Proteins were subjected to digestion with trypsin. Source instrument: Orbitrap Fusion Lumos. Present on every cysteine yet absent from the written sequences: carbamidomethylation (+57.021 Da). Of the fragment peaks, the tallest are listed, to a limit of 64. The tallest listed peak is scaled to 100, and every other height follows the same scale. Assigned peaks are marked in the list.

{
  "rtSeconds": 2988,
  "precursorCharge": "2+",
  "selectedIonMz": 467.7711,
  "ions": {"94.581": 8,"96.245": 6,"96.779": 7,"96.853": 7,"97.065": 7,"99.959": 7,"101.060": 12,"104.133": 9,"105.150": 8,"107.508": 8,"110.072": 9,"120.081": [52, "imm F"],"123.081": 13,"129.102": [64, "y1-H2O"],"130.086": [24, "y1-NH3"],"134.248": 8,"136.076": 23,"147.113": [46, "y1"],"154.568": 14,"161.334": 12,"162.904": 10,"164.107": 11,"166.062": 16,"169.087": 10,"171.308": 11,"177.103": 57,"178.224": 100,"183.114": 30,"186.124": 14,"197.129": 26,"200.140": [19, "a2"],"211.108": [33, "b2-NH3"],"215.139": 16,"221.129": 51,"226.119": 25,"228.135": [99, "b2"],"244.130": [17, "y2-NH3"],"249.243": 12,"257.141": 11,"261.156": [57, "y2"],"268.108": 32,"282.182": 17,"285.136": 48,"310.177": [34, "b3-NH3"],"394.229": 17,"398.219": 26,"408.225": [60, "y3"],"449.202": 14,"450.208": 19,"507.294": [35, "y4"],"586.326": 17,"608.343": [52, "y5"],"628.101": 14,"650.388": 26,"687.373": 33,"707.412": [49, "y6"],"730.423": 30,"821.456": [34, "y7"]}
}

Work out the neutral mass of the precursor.
Multiplying (m/z − 1.00728) by 2 gives a neutral mass of 933.528 Da.

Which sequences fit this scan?
- LNVTVFNK (0.99)

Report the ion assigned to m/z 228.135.
For m/z 228.135, the assignment is b2: the first 2 residues (LN), charge 1+.

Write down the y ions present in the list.
y1, y2, y3, y4, y5, y6 and y7.

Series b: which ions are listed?
b2.

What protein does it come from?
ubiquitinyl hydrolase 1 (PBANKA_1033800, A0A509ARJ5), residues 1046 to 1053.